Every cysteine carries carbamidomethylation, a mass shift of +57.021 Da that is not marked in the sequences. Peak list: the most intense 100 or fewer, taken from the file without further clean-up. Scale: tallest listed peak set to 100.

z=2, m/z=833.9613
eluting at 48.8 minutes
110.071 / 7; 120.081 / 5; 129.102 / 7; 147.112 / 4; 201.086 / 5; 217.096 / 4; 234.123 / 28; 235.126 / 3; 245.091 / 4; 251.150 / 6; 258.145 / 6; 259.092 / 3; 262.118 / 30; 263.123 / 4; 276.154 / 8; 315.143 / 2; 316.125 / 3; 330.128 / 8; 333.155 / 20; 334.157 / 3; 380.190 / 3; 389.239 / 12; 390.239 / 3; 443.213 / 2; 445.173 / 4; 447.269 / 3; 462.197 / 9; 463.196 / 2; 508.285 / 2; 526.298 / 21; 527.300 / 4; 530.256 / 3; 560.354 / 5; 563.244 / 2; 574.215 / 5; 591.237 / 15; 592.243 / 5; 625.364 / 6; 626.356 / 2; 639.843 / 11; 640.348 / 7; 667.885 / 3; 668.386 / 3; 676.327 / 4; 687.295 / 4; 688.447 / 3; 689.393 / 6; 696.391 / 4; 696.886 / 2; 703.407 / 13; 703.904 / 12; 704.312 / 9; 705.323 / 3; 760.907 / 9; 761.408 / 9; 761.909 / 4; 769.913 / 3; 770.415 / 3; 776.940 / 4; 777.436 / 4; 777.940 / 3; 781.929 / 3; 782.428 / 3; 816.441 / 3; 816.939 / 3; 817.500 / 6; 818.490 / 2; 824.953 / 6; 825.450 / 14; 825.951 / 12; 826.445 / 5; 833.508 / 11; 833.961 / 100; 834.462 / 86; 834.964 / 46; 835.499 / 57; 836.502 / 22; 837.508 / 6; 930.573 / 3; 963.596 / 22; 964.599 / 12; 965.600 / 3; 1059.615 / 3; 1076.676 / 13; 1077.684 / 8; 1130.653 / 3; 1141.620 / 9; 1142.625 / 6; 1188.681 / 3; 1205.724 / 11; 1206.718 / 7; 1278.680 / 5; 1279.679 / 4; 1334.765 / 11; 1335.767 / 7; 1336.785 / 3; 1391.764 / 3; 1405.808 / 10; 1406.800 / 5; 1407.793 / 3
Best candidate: NFAEQ(+0.98)LKPLVHLEK (almost certain, 99%)
PTMs: deamidation on Q5
Mass error: -0.6 ppm
Cleavages seen: 11 of 13
Source protein: Mediator of RNA polymerase II transcription subunit 18 (MED18, Q9BUE0)
Protein's organism: Homo sapiens
Precursor neutral mass: 1665.908 Da
Stretches of unproven order: K7-L9
Matched peaks: 110.07 imm H | 120.08 imm F | 129.10 y1-H2O | 147.11 y1 | 201.09 int AE | 234.12 a2 | 235.13 a2 iso1 | 245.09 b2-NH3 | 251.15 int HL | 258.15 y2-H2O | 259.09 int EQ(+0.98) | 262.12 b2 | 263.12 b2 iso1 | 276.15 y2 | 315.14 b3-H2O | 316.13 b3-NH3 | 330.13 int AEQ(+0.98) | 333.16 b3 | 334.16 b3 iso1 | 380.19 int HLE | 389.24 y3 | 390.24 y3 iso1 | 443.21 int AEQ(+0.98)L | 445.17 b4-NH3 | 447.27 int PLVH | 462.20 b4 | 463.20 b4 iso1 | 508.29 y4-H2O | 526.30 y4 | 527.30 y4 iso1 | 560.35 int PLVHL | 563.24 a5 | 574.22 b5-NH3 | 591.24 b5 | 592.24 b5 iso1 | 625.36 y5 | 639.84 b11^2 | 640.35 b11^2 iso1 | 667.89 y11^2 | 668.39 y11^2 iso1 | 687.30 b6-NH3 | 689.39 int PLVHLE | 696.39 b12^2 | 703.41 y12^2 | 703.90 y12^2 iso1 | 760.91 b13^2 | 761.41 b13^2 iso1 | 761.91 b13^2 iso2 | 776.94 y13^2 | 777.44 y13^2 iso1 | 777.94 y13^2 iso2 | 824.95 prec-H2O^2 | 825.45 prec-NH3^2 | 825.95 prec-NH3^2 iso1 | 826.45 prec-NH3^2 iso2 | 833.96 prec^2 | 834.46 prec^2 iso1 | 834.96 prec^2 iso2 | 963.60 y8 | 964.60 y8 iso1 | 965.60 y8 iso2 | 1076.68 y9 | 1077.68 y9 iso1 | 1141.62 b10 | 1142.63 b10 iso1 | 1205.72 y10 | 1206.72 y10 iso1 | 1278.68 b11 | 1279.68 b11 iso1 | 1334.77 y11 | 1335.77 y11 iso1 | 1391.76 b12 | 1405.81 y12 | 1406.80 y12 iso1 | 1407.79 y12 iso2

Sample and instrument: Sample from Homo sapiens. Proteolysis was carried out with trypsin. Ion dissociation was performed by HCD.